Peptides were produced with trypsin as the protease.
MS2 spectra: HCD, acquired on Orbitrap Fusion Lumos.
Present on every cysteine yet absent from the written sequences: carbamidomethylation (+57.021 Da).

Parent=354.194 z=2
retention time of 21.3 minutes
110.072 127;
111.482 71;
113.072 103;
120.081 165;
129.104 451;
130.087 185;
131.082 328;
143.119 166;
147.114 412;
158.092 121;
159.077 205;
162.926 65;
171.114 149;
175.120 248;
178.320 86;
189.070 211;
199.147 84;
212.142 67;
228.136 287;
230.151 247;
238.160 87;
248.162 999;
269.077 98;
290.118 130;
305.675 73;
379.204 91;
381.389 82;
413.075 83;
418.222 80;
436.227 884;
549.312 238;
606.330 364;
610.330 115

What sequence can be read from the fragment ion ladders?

Charge 2+ and m/z 354.194 put the neutral mass of the precursor at 706.373 Da.

Here is the y series, read from the C-terminus and starting from water plus a proton (19.018):
y1 147.114: +128.096 = K
y2 248.162: +101.048 = T
y3 379.204: +131.042 = M
y4 436.227: +57.023 = G
y5 549.312: +113.085 = L/I
y6 606.330: +57.018 = G
Gap from the last y ion to MH+: 101.05 = T

Match = TGIGMTK, mass (calc.) = 706.368 Da. Telling L from I takes more than these masses.

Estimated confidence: 0.99
Ions assigned: 129.104 [y1-18] | 130.087 [y1-17] | 131.082 [a2] | 143.119 [internal-GI-28] | 147.114 [y1] | 159.077 [b2] | 171.114 [internal-GI] | 189.070 [internal-GM] | 228.136 [internal-GIG] | 230.151 [y2-18] | 248.162 [y2] | 290.118 [internal-GMT] | 379.204 [y3] | 436.227 [y4] | 549.312 [y5] | 606.330 [y6]